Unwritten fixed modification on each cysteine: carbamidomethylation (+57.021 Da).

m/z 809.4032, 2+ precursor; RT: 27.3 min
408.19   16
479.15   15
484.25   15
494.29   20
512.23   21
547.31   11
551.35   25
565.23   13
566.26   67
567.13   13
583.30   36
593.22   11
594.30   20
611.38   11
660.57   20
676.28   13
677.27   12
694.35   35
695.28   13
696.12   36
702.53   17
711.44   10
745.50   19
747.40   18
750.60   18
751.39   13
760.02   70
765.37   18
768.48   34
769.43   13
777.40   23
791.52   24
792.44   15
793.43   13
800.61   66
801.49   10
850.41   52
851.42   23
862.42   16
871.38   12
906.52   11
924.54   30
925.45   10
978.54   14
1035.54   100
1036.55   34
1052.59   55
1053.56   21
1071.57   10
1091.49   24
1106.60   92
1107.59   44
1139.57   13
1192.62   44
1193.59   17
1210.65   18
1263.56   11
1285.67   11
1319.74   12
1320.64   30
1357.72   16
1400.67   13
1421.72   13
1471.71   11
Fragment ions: y3+ (408.19); y4+ (479.15); a7+ (484.25); b7-H2O+ (494.29); b7+ (512.23); y5+ (566.26); y5+ M+1 (567.13); b8+ (583.30); y14++ (660.57); y6+ (694.35); y6+ M+1 (695.28); y15++ (696.12); y16++ (745.50); b10+ (768.48); b10+ M+1 (769.43); y7+ (793.43); parent-H2O++ (800.61); y8+ (850.41); y8+ M+1 (851.42); b12-H2O+ (906.52); b12+ (924.54); b12+ M+1 (925.45); y9+ (978.54); y10+ (1035.54); y10+ M+1 (1036.55); b13+ (1052.59); b13+ M+1 (1053.56); y11+ (1106.60); y11+ M+1 (1107.59); b14+ (1139.57); b15-H2O+ (1192.62); b15+ (1210.65); y14+ (1319.74); b16+ (1357.72); b17+ (1471.71)
Best candidate: GAVAGGVAGQGVQSAM[Oxidation]NK
Assignment confidence: confident, 99%
Other possibilities: none found
Elemental formula: C65H112N22O24S
Precursor error: -1.4 ppm
Matched intensity: 67%
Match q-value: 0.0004
Protein: Outer membrane lipoprotein SlyB (slyB, P0A906)
Species: Escherichia coli
Residues the ladder does not order: G1-A2, G5-V7

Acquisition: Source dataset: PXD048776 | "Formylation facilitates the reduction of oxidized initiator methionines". Sample organism: Escherichia coli. The study asks how formylation or acetylation of initiator methionines affects their oxidation and their enzymatic reduction by methionine sulfoxide reductases. These two runs appear to be in vitro assays of a formylated MobB N-terminal substrate reduced by MsrA or by MsrB. Sample conditions: method: C18 nanoLC, Orbitrap Fusion Lumos, positive mode, DDA CID. Digestion of the proteins employed trypsin. Fragmentation = CID. Low-resolution MS/MS; allow 0.5 m/z on fragment masses.